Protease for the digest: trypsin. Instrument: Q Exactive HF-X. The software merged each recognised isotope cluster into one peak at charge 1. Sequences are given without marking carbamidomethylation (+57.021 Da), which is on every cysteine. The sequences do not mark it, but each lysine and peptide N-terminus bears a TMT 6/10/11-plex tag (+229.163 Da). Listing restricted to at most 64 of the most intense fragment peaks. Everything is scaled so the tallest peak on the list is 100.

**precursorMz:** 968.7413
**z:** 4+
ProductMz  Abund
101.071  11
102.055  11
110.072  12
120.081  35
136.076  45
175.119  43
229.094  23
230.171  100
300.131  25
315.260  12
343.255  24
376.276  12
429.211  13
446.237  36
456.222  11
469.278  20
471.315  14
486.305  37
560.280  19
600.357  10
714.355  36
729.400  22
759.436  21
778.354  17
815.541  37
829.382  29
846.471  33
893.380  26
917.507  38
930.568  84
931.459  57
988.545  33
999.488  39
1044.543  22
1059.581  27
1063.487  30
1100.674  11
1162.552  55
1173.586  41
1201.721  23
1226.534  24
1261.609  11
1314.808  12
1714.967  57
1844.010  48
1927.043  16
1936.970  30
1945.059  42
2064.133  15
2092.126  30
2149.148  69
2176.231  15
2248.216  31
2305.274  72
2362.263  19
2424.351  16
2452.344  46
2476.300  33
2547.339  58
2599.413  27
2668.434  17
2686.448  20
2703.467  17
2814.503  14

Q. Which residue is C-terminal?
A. It is arginine (R).

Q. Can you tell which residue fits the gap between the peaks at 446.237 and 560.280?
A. The residue mass of asparagine (N) is 114.043, which matches the gap of 114.043.

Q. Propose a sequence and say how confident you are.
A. LQEESDLELAKETFGVNNAVYGIDAM[+15.9949]NPSSR
Conf.: confident, 99%
Alternatives: n/a

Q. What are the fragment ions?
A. 101.07 [imm Q], 102.06 [imm E], 120.08 [imm F], 136.08 [imm Y], 175.12 [y1+], 229.09 [int(NN)], 230.17 [tag ion], 300.13 [int(NNA)], 315.26 [a1+], 343.26 [b1+], 429.21 [y4-NH3+], 446.24 [y4+], 471.32 [b2+], 560.28 [y5+], 600.36 [b3+], 714.36 [y7-CH4SO+], 729.40 [b4+], 778.35 [y7+], 829.38 [y8-CH4SO+], 893.38 [y8+], 931.46 [b6+], 999.49 [y10-CH4SO+], 1044.54 [b7+], 1063.49 [y10+], 1162.55 [y11-CH4SO+], 1173.59 [b8+], 1714.97 [b11+], 1844.01 [b12+], 1927.04 [b13-H2O+], 1945.06 [b13+], 2064.13 [a14+], 2092.13 [b14+], 2149.15 [b15+], 2248.22 [b16+], 2362.26 [b17+], 2476.30 [b18+], 2547.34 [b19+]

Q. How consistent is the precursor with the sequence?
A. A theoretical m/z of 968.7411 puts the error at +0.2 ppm.

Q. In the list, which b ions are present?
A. b1, b2, b3, b4, b6, b7, b8, b11, b12, b13, b14, b15, b16, b17, b18 and b19.

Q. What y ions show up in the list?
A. y1, y4, y5, y7, y8 and y10.